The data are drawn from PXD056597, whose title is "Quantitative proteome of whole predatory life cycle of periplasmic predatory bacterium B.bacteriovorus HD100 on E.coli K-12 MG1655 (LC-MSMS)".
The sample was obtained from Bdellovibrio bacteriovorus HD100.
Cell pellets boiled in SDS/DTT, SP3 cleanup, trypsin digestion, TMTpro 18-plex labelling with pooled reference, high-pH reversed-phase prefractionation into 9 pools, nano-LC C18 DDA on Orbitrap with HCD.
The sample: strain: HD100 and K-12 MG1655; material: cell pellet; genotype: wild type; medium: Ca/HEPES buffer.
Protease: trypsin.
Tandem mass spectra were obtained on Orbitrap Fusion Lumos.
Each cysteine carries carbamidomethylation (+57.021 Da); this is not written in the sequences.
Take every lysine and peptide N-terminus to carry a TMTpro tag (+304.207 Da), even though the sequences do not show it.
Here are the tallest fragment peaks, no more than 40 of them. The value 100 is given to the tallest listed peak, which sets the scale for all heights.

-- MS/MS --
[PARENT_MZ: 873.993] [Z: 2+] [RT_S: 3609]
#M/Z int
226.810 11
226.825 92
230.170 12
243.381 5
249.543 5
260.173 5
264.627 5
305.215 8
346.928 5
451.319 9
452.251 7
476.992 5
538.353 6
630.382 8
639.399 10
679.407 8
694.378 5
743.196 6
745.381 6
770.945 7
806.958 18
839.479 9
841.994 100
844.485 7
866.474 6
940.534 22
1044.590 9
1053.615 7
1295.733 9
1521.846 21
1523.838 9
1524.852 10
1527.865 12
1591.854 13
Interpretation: M[Oxidation]LELTAETSK
Match confidence: near certain, 99%
Other possibilities: none found
PTMs: oxidation on M1; Chemical formula: C63[13C]14H133N13[15N]4O25S; Monoisotopic mass: 1745.9730 Da; Protein: Uncharacterized protein (Bd0161, Q6MRC7); Neutral mass: 1745.971 Da
Interpreted peaks: 451.319: y1, 538.353: y2, 639.399: y3, 839.479: y5, 940.534: y6, 1053.615: y7, 1295.733: y9, 452.251: b1, 694.378: b3, 630.382: b3-64, 1044.590: b7-64, 841.994: prec-64^2, 305.215: cleaved tag